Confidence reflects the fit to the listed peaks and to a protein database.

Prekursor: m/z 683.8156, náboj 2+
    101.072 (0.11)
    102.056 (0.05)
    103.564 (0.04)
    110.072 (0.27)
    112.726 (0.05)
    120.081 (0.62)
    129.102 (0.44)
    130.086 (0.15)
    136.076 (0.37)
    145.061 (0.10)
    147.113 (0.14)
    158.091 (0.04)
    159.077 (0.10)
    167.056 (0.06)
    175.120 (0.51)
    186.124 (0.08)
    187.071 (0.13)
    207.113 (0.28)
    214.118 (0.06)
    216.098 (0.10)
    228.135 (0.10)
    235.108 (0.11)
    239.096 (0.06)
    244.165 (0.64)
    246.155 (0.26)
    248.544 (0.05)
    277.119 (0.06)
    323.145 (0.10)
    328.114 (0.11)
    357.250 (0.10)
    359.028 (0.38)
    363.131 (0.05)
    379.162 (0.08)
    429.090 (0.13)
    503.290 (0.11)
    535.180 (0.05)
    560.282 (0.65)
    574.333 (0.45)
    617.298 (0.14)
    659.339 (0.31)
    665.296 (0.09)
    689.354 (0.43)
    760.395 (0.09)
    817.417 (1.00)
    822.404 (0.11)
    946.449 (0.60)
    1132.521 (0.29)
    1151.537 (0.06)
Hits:
  FSGEEGADAGGLTR, probability 0.99
PTMs: none | Elemental formula: C56H87N17O23 | Monoisotopic mass: 1365.6161 Da | Precursor error: +0.4 ppm | Explained intensity: 49% | From protein: HECT-type E3 ubiquitin transferase (Tb08.29O9.320, Q580G4) | Location: 3982-3995 | Organism: Trypanosoma brucei | Measured neutral mass: 1365.617 Da
Peak assignments:
mz,ion
102.056,imm(E)
120.081,imm(F)
145.061,internal-SG
158.091,y1-NH3+
159.077,internal-GE-CO
175.120,y1+
187.071,internal-GE
207.113,a2+
228.135,internal-GGL
235.108,b2+
503.290,y5+
574.333,y6+
689.354,y7+
760.395,y8+
817.417,y9+
946.449,y10+
1132.521,y12+

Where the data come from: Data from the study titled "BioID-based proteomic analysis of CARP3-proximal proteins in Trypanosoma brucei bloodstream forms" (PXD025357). Source species: Trypanosoma brucei. Sample details: material: cells; time: bloodstream form. Protein cleavage by trypsin. Instrument for these spectra: Q Exactive. Fragment peaks have been charge-reduced to 1+ wherever their charge could be determined.